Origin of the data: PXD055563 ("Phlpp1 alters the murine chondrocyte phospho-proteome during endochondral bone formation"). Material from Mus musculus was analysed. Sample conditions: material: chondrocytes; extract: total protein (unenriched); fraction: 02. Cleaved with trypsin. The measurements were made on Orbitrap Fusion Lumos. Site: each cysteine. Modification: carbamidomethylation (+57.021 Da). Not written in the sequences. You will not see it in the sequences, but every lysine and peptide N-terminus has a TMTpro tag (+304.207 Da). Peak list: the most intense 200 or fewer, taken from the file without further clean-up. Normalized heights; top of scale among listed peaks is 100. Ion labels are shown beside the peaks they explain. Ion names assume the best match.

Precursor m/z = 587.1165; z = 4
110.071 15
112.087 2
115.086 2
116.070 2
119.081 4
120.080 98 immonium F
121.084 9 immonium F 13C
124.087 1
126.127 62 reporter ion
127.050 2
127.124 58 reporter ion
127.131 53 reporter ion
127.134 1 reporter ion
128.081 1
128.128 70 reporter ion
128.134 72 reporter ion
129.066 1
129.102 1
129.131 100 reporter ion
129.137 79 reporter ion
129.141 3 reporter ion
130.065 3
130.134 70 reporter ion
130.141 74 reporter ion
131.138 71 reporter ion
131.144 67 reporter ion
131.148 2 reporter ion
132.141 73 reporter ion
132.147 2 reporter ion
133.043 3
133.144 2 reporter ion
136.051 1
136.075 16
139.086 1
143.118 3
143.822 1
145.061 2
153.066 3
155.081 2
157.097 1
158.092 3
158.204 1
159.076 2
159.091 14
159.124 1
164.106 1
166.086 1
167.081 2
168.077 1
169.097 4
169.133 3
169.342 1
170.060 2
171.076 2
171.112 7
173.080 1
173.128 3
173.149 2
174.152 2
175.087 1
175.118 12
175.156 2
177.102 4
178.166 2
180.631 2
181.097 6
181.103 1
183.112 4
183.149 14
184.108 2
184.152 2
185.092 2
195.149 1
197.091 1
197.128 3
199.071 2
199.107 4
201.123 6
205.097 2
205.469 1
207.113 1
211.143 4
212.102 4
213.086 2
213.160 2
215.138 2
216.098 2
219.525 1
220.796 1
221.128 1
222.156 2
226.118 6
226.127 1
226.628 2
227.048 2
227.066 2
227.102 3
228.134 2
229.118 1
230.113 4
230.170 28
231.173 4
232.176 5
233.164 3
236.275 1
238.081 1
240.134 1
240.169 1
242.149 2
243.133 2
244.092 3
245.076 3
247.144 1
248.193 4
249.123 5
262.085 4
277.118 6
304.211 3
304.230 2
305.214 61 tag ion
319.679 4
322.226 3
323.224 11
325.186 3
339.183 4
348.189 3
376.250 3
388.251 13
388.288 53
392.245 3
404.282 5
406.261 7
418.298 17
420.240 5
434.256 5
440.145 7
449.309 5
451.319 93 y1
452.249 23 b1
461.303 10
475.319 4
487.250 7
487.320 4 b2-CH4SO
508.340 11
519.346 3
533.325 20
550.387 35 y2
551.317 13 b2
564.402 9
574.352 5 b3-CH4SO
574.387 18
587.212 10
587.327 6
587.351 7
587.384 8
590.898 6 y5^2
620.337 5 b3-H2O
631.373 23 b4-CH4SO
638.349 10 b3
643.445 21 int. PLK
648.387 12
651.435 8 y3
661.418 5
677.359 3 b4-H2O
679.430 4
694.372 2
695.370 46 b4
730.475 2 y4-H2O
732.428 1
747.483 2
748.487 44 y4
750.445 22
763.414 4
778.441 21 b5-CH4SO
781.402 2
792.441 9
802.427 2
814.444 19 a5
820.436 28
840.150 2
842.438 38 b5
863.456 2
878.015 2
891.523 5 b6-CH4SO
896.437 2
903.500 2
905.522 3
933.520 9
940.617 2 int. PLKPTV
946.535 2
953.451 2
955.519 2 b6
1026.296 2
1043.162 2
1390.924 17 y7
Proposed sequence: M(ox)VSGFIPLKPTVK
Conf.: 0.99
Molecular formula: C91[13C]21H188N18[15N]6O26S
Theoretical neutral mass: 2344.4374 Da
Backbone bonds with an ion: 11 of 12
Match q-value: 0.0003
Precursor neutral mass: 2344.437 Da
Order not shown by the fragments: P7-L8